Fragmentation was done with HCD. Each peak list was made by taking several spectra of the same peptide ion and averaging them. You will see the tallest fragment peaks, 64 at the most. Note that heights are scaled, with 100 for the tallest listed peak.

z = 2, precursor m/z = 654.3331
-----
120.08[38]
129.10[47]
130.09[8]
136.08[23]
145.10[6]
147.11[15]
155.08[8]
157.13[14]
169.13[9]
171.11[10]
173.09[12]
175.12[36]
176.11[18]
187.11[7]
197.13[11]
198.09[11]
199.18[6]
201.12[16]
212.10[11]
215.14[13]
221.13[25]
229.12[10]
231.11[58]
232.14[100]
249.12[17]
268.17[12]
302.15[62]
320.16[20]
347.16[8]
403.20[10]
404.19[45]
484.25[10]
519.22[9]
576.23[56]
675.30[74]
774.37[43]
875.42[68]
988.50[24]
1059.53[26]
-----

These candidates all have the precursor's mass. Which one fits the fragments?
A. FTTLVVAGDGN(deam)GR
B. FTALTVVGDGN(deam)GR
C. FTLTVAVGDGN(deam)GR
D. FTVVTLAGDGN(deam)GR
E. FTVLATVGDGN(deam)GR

B, i.e. FTALTVVGDGN(deam)GR. A count of matched b and y ions gives 8 for A, 13 for B, 9 for C, 8 for D and 9 for E.

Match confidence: very high, 99%
Matched peaks:
mz,ion
120.08,immonium F
145.10,internal TA-CO
155.08,internal TA-H2O
173.09,internal TA
175.12,y1+
197.13,internal LT-H2O
201.12,internal TV
215.14,internal LT
221.13,a2+
231.11,b2-H2O+
232.14,y2+
249.12,b2+
302.15,b3-H2O+
320.16,b3+
347.16,y3+
404.19,y4+
519.22,y5+
576.23,y6+
675.30,y7+
774.37,y8+
875.42,y9+
988.50,y10+
1059.53,y11+